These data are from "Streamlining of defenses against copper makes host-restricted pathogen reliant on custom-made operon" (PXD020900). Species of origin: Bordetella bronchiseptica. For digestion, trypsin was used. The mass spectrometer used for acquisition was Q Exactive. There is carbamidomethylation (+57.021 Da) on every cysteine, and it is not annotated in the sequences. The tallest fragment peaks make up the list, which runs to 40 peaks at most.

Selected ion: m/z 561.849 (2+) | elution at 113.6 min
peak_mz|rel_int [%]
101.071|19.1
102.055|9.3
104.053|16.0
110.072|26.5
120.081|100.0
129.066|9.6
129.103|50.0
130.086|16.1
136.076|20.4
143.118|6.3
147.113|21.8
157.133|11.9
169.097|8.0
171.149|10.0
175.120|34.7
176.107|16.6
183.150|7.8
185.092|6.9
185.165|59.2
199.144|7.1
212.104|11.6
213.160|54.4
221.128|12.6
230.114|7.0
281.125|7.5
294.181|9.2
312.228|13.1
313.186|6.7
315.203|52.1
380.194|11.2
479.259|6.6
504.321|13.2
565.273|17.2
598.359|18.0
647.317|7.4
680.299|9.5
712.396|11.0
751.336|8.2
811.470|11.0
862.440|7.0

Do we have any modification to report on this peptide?
No modifications to list.

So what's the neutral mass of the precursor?
The m/z less the proton mass (1.00728), all multiplied by 2, is 1121.683 Da.

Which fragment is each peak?
185.165 a2 | 213.160 b2 | 315.203 y3 | 129.103 y1-H2O | 147.113 y1 | 598.359 y6 | 130.086 y1-NH3 | 312.228 b3 | 712.396 y7 | 811.470 y8 | 313.186 internal VVN

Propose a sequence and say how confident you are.
VLVVNPSVPAK (very strong)

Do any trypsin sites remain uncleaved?
No missed cleavages.

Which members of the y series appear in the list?
y1, y3, y6, y7 and y8.

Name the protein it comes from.
Tripartite tricarboxylate transporter family receptor (L490_0923, A0ABR4RGP8), residues 133 to 143.